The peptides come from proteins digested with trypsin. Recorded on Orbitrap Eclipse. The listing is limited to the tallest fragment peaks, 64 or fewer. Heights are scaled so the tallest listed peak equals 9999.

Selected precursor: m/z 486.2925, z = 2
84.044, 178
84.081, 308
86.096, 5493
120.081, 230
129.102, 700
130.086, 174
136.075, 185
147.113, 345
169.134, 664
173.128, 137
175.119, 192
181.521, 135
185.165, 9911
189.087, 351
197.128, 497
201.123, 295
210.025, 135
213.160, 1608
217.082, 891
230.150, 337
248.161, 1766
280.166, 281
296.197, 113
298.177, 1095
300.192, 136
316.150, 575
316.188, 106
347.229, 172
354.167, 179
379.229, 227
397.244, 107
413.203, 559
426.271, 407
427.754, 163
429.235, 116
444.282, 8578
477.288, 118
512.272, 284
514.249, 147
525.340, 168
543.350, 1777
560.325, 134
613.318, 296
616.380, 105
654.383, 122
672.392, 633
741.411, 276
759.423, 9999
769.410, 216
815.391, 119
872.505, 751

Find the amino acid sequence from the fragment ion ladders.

The precursor at m/z 486.2925, charge 2+, has a neutral mass of 970.570 Da.

y ladder from the C-terminus, baseline water + proton = 19.018:
y1 147.113: +128.095 = K
y2 248.161: +101.048 = T
y3 347.229: +99.068 = V
y4 444.282: +97.053 = P
y5 543.350: +99.068 = V
y6 672.392: +129.042 = E
y7 759.423: +87.031 = S
y8 872.505: +113.082 = L/I
Subtracting the last y ion from MH+: 99.07 = V

b-ion series, N-terminus onward, starting at 1.007 (a proton):
b2 213.160: +212.153 = possibly L/I + V (order not shown)
b3 300.192: +87.032 = S
b4 429.235: +129.043 = E

The peptide VISEVPVTK is the match, with a theoretical mass of 970.570 Da. The mass differences alone cannot distinguish L from I.

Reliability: 0.99
Matched peaks:
| m/z | ion |
|---|---|
| 147.113 | y1 |
| 248.161 | y2 |
| 347.229 | y3 |
| 444.282 | y4 |
| 543.350 | y5 |
| 672.392 | y6 |
| 759.423 | y7 |
| 872.505 | y8 |
| 213.160 | b2 |
| 300.192 | b3 |
| 429.235 | b4 |
| 129.102 | y1-H2O |
| 130.086 | y1-NH3 |
| 230.150 | y2-H2O |
| 426.271 | y4-H2O |
| 525.340 | y5-H2O |
| 654.383 | y6-H2O |
| 741.411 | y7-H2O |
| 427.754 | y8-H2O++ |
| 185.165 | a2 |
| 477.288 | precursor-H2O++ |
| 169.134 | int(VP-CO) |
| 173.128 | int(IS-CO) |
| 189.087 | int(SE-CO) |
| 197.128 | int(VP) |
| 201.123 | int(IS) |
| 217.082 | int(SE) |
| 280.166 | int(PVT-H2O) |
| 296.197 | int(VPV) |
| 298.177 | int(PVT) |
| 316.150 | int(SEV) |
| 397.244 | int(VPVT) |
| 413.203 | int(SEVP) |
| 84.044 | Imm-E-H2O |
| 84.081 | Imm-K-NH3 |
| 86.096 | Imm-L/I |